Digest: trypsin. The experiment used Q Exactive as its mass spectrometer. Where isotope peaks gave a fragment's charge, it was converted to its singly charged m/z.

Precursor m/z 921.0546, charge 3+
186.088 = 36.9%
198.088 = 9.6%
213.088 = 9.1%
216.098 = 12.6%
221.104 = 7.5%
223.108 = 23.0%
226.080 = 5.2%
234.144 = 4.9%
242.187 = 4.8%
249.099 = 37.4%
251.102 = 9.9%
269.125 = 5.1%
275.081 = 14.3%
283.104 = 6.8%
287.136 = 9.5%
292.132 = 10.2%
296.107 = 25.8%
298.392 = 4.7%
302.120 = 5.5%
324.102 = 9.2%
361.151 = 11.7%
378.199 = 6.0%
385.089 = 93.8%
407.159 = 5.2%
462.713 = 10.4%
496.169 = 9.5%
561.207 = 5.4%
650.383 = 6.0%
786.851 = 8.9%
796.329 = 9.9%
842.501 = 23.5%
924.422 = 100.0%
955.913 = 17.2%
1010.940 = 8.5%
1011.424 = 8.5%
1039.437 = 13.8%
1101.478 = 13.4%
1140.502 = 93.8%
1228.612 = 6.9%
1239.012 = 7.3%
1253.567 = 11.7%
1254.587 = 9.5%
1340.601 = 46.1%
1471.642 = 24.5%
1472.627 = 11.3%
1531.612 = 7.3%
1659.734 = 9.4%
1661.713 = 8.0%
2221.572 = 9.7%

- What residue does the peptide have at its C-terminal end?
  Lysine, i.e. K.

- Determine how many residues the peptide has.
  The peptide has 24 residues.

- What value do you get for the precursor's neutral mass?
  The m/z less the proton mass (1.00728), all multiplied by 3, is 2760.142 Da.

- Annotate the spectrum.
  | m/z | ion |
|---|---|
| 186.088 | b2+ |
| 198.088 | internal-TN-H2O |
| 216.098 | internal-TN |
| 223.108 | internal-SY-CO |
| 234.144 | y2+ |
| 251.102 | internal-SY |
| 269.125 | b3-H2O+ |
| 275.081 | internal-NC[Carbamidomethyl] |
| 287.136 | b3+ |
| 296.107 | internal-C[Carbamidomethyl]Y-CO |
| 324.102 | internal-C[Carbamidomethyl]Y |
| 378.199 | y4+ |
| 407.159 | internal-STMS |
| 462.713 | y8++ |
| 561.207 | b5+ |
| 786.851 | y14++ |
| 924.422 | y8+ |
| 1010.940 | y18-NH3++ |
| 1039.437 | y9+ |
| 1140.502 | y10+ |
| 1253.567 | y11+ |
| 1340.601 | y12+ |
| 1471.642 | y13+ |
| 1659.734 | y15+ |

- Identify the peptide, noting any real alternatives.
  GQTNC[Carbamidomethyl]YQSYSTMSITDC[Carbamidomethyl]RETGSSK
Estimated confidence: 99%